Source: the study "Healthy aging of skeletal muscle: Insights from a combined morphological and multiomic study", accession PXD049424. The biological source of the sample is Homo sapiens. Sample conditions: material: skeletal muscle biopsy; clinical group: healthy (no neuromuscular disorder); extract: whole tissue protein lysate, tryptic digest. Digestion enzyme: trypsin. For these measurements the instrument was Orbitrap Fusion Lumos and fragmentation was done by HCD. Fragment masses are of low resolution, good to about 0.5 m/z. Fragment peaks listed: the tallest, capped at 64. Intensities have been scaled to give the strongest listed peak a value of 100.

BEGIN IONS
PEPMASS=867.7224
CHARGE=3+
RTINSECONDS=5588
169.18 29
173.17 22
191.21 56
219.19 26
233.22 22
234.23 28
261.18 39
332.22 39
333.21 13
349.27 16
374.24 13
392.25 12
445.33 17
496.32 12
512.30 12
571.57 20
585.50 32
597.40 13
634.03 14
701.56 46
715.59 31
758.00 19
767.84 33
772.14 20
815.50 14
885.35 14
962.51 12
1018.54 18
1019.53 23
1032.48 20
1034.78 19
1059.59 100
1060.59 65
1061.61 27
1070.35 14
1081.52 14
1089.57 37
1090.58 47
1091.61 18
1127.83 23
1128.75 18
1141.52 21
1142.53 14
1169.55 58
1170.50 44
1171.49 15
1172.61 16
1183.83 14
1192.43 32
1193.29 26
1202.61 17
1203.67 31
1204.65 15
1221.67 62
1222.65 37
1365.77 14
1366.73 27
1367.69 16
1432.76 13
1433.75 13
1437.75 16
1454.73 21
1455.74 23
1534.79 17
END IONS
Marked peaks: 234.23 -> y2 | 349.27 -> y3 | 496.32 -> y4 | 597.40 -> y5 | 815.50 -> y7 | 962.51 -> y8 | 1059.59 -> y9 | 1172.61 -> y10 | 1432.76 -> y12 | 1034.78 -> y17^2+ | 1070.35 -> y18^2+ | 1127.83 -> y19^2+ | 1192.43 -> y20^2+ | 219.19 -> b2 | 885.35 -> b8 | 1032.48 -> b9 | 1169.55 -> b10 | 585.50 -> b10^2+ | 634.03 -> b11^2+ | 715.59 -> b12^2+ | 772.14 -> b13^2+ | 332.22 -> y3-NH3 | 445.33 -> b4-H2O | 191.21 -> a2 | 1141.52 -> a10 | 1060.59 -> y9 isotope | 1170.50 -> b10 isotope | 1433.75 -> y12 isotope
Candidate: AFEDAAEEFHPYIPFFATFDSK, carrying a sodium ion in place of a proton (+21.982 Da) at an undetermined site, probability 0.90
Taxon: Homo sapiens | Observed mass: 2600.145 Da